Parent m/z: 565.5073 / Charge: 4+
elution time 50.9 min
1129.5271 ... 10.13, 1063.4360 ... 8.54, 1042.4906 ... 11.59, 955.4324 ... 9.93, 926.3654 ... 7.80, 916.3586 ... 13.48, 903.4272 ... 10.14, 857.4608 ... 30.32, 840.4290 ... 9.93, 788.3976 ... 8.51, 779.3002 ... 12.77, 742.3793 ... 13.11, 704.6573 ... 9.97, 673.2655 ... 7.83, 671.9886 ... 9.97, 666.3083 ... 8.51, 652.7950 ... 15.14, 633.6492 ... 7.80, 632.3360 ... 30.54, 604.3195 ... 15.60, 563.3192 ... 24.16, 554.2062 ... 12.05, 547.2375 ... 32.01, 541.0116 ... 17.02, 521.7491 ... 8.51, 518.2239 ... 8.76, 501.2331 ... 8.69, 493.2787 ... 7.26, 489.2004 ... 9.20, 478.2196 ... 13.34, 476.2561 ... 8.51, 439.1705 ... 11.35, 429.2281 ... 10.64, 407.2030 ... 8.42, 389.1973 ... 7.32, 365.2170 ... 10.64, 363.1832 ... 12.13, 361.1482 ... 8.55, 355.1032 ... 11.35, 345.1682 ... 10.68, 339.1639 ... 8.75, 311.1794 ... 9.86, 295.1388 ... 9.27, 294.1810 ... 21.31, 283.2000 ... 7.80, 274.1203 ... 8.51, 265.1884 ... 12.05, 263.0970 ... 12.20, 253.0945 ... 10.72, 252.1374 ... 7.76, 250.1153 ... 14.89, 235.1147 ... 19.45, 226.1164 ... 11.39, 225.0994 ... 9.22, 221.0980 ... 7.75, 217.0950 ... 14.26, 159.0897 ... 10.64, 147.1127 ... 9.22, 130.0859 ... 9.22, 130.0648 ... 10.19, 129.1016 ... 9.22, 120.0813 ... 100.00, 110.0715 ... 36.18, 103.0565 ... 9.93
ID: FDWDHPQHLQPQS[+79.9663]PTAFK
P(correct): 99%
Other contenders: none
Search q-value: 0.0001; Order not fixed by the main ion series: W3-Q7, L9-Q10, P11-S13, P14-T15
Assigned peaks: 110.0715 imm(H); 120.0813 imm(F); 129.1016 y1-H2O; 130.0859 y1-NH3; 147.1127 y1; 159.0897 imm(W); 225.0994 DH-CO internal; 253.0945 DH internal; 294.1810 y2; 365.2170 y3; 429.2281 y8-H3PO4++; 439.1705 WDH internal; 478.2196 y8++; 541.0116 parent-H3PO4++++; 563.3192 y5; 604.3195 PQHLQ internal; 632.3360 y6-H3PO4; 652.7950 b10++; 666.3083 y16+++; 704.6573 y17+++; 857.4608 y8-H3PO4; 926.3654 b7; 955.4324 y8; 1063.4360 b8

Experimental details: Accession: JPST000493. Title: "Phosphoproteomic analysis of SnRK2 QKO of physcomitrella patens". Sample details: organism: Physcomitrella patens. Protease used: trypsin. Spectra from TripleTOF 5600.